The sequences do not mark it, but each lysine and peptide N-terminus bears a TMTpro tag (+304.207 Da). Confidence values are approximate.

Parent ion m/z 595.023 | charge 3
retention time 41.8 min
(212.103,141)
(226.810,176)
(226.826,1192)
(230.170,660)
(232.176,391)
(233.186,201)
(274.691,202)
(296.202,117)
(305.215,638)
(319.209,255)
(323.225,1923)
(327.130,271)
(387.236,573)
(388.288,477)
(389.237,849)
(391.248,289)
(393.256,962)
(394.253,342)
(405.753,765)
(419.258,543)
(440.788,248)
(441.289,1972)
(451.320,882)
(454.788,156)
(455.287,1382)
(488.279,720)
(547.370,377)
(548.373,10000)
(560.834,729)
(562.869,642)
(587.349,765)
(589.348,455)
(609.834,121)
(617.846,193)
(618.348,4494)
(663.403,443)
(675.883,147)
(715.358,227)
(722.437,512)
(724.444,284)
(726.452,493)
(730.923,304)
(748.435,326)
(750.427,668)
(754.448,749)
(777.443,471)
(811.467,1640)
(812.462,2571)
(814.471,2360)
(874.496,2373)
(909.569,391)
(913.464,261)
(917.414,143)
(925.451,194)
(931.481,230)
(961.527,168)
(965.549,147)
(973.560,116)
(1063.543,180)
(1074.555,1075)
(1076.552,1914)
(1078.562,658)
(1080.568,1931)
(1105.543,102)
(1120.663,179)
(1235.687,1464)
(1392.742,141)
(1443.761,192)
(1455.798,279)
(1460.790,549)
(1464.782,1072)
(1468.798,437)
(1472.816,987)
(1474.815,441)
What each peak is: y2 548.373, b5++ 618.348, b5 1235.687, y1 451.320, b4++ 560.834, tag ion 305.215, p-NH3+++ 589.348, y3 663.403, y2++ 274.691, b4 1120.663, b5-NH3++ 609.834
Top hit: YYGKDPK (fair, 75%)

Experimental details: Digestion of the proteins employed trypsin. Mass spectrometer: Orbitrap Fusion Lumos.